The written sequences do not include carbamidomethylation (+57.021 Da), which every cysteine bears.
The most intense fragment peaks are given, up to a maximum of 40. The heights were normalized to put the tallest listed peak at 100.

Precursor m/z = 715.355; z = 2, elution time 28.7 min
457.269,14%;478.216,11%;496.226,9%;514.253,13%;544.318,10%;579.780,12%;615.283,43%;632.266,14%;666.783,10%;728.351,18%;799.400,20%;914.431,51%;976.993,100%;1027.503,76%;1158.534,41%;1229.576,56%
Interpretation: SLAMLDAIHDSEK (secure, 99%)
Mods: none; Calculated monoisotopic mass: 1428.6919 Da; Share of listed intensity explained: 68%; Bonds covered: 8 of 12; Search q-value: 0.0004
Annotation:
y9	1027.50
y11	1229.58
y8	914.43
y5	615.28
y10	1158.53
y7	799.40
y6	728.35
y9^2	514.25
y10^2	579.78
y4	478.22

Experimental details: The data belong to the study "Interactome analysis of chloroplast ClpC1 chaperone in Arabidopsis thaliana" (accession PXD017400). Sample species: Arabidopsis thaliana. Recorded for this sample: material: rosette leaf, StrepTactin affinity eluate. The digesting enzyme was trypsin. Instrument for these spectra: Q Exactive.